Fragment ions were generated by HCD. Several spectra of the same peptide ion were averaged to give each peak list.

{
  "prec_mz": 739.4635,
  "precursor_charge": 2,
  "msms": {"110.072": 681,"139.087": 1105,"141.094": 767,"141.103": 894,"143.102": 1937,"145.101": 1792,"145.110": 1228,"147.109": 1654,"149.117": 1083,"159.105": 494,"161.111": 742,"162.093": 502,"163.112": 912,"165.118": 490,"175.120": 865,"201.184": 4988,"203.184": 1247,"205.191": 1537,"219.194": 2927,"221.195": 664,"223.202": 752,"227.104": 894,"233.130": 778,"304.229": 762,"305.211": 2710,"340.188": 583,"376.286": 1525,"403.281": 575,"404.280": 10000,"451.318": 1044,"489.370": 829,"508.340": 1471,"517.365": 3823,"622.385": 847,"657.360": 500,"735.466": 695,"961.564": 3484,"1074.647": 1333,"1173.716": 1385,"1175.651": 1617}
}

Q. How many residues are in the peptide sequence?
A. Residue count: 8.

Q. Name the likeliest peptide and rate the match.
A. (itraq8)-VLPELNGK(itraq8)
Estimated confidence: firm
Competing matches: none close

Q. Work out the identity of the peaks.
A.
- 227.104: int(PE)
- 305.211: cleaved tag
- 340.188: int(LPE)
- 376.286: a1
- 404.280: b1
- 451.318: y1
- 489.370: a2
- 508.340: y2
- 517.365: b2
- 622.385: y3
- 735.466: y4
- 961.564: y6
- 1074.647: y7

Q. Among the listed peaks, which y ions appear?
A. y1, y2, y3, y4, y6 and y7.

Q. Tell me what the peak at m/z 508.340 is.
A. m/z 508.340: y2, the last 2 residues (GK), charge 1+.